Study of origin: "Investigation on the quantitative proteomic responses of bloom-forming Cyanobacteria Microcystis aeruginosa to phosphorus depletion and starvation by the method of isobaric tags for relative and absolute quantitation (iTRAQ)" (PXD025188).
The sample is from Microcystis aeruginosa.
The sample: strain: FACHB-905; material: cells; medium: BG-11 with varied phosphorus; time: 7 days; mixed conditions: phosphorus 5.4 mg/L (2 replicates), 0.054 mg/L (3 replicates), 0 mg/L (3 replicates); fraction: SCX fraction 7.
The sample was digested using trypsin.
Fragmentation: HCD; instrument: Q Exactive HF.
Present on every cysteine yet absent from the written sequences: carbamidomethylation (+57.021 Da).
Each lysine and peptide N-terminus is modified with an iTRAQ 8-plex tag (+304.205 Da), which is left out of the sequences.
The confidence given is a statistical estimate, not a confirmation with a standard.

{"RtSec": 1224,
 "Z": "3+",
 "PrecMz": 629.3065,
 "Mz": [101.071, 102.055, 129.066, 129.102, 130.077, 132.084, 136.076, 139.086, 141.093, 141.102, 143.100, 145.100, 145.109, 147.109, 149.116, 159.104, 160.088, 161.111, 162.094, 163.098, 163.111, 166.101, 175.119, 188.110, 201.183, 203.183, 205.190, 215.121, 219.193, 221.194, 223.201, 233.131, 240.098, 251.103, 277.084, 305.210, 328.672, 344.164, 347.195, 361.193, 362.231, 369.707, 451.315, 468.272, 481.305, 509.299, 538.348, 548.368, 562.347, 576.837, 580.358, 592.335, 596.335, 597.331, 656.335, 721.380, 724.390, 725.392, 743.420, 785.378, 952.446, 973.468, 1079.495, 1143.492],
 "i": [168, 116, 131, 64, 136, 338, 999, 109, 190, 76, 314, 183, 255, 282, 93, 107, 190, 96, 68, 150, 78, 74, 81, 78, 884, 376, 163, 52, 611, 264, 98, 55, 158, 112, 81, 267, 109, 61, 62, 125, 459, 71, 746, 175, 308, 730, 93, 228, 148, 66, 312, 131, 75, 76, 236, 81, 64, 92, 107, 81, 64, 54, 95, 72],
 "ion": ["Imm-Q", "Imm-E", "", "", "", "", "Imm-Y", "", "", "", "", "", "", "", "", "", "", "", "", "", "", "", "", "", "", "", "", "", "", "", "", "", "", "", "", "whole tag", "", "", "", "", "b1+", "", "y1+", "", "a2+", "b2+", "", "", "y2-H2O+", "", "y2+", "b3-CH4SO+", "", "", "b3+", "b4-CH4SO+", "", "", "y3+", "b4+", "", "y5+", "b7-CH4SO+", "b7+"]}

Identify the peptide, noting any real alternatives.
1) GFM[Oxidation]EQDDYEK (almost certain)

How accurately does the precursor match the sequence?
With a calculated m/z of 629.3081, the error comes to -2.6 ppm.

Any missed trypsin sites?
It has none.

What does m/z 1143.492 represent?
m/z 1143.492 = b7+; the first 7 residues (GFMEQDD), charge 1+.

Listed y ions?
y1, y2, y3 and y5.